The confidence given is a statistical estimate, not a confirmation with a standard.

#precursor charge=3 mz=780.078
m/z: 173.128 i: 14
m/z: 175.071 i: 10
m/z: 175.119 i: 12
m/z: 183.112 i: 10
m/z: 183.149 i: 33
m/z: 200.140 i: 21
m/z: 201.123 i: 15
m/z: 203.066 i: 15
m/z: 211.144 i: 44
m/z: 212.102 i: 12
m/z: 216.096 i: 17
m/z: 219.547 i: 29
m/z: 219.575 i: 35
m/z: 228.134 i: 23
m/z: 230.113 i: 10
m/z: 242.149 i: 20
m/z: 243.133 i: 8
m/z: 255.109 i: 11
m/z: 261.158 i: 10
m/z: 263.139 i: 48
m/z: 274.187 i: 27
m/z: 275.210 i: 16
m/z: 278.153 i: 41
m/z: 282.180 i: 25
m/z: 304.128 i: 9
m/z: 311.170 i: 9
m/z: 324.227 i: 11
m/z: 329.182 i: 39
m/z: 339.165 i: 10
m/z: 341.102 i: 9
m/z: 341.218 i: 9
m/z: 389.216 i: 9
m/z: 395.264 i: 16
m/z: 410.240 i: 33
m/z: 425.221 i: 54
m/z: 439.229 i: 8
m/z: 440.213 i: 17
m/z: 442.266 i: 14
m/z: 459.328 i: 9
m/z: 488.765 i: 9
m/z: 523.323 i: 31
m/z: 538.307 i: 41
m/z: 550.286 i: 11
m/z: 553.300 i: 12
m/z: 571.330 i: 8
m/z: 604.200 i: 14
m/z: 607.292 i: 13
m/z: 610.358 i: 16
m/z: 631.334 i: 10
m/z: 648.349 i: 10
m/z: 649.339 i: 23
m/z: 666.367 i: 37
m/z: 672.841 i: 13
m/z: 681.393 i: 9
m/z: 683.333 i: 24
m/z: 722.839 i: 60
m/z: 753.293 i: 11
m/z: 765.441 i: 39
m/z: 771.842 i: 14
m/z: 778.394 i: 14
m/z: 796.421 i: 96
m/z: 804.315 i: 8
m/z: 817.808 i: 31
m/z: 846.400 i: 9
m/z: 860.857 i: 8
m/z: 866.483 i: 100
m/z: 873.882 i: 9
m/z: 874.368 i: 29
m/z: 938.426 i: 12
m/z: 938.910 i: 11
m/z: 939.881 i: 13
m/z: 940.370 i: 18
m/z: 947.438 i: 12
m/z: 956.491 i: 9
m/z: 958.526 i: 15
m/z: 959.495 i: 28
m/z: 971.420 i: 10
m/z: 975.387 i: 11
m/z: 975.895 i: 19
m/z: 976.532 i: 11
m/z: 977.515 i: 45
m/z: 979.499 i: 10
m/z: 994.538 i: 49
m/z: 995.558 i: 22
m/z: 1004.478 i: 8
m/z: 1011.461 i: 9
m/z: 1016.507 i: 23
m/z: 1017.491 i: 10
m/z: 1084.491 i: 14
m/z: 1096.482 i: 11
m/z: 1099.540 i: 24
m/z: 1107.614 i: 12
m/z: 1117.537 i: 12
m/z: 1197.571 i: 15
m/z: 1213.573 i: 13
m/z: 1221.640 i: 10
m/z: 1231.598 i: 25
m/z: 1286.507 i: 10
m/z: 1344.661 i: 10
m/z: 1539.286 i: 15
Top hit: LPLAQSADYGTNLQTVQLFMK (confident, 99%)
Backbone bonds with an ion: 18 of 20; Order taken from the database: L1-P2, M20-K21
Annotation: y2+ +MK = 278.153, y3+ +F = 425.221, y4+ +L = 538.307, y5+ +Q = 666.367, y6+ +V = 765.441, y7+ +T = 866.483, y8+ +Q = 994.538, y9+ +L = 1107.614, b2+ +LP = 211.144, b3+ +L = 324.227, b4+ +A = 395.264, b5+ +Q = 523.323, b6+ +S = 610.358, b7+ +A = 681.393, b8+ +D = 796.421, b9+ +Y = 959.495, b10+ +G = 1016.507, b11+ +T = 1117.537, b12+ +N = 1231.598, b13+ +L = 1344.661, y5-NH3+ = 649.339, y8-H2O+ = 976.532, y8-NH3+ = 977.515, y8-H2O++ = 488.765, b8-H2O+ = 778.394, b11-H2O+ = 1099.540, b12-H2O+ = 1213.573, a2+ = 183.149, TV-CO internal = 173.128, TV-H2O internal = 183.112, NL-CO internal = 200.140, TV internal = 201.123, QT-H2O internal = 212.102, QS internal = 216.096, NL internal = 228.134, QT internal = 230.113, LQ internal = 242.149, LF internal = 261.158, PLA internal = 282.180, TNL-H2O internal = 311.170, TNL internal = 329.182, VQL internal = 341.218, QLF internal = 389.216, PLAQ internal = 410.240, LQTV internal = 442.266

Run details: The proteins had been digested by trypsin. Instrument: Q Exactive HF; fragmentation: HCD.